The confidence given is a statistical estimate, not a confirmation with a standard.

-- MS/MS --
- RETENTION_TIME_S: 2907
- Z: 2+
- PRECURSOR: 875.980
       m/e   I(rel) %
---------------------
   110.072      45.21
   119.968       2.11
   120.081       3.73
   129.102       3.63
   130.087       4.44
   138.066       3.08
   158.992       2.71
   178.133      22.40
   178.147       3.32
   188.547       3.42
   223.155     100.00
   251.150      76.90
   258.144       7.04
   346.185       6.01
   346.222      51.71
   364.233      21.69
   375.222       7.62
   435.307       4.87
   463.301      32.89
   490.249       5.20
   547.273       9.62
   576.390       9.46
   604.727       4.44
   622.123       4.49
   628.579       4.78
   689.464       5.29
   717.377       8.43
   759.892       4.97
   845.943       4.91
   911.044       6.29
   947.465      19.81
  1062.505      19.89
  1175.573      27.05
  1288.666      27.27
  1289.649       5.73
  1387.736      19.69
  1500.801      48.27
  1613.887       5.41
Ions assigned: 375.222 [y3+] | 490.249 [y4+] | 547.273 [y5+] | 717.377 [y7+] | 947.465 [y9+] | 1062.505 [y10+] | 1175.573 [y11+] | 1288.666 [y12+] | 1387.736 [y13+] | 1500.801 [y14+] | 1613.887 [y15+] | 251.150 [b2+] | 364.233 [b3+] | 463.301 [b4+] | 576.390 [b5+] | 689.464 [b6+] | 129.102 [y1-H2O+] | 130.087 [y1-NH3+] | 258.144 [y2-H2O+] | 346.222 [b3-H2O+] | 223.155 [a2+] | 435.307 [a4+] | 110.072 [H immonium]
Assignment: HILVLLDTEGLGDVEK
Match confidence: 99%
Other candidates: none in contention
Theoretical neutral mass: 1749.9513 Da | Intensity explained: 87% | Bond coverage: 11 of 15 | Source protein: Guanylate-binding protein 1 (GBP1, P32455) | Position in protein: 91-106 | Protein's organism: Homo sapiens | Measured neutral mass: 1749.945 Da | Order not shown by the fragments: T8-E9, G10-L11, V14-K16

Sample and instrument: The material is from Homo sapiens. Note that fragmentation was by HCD.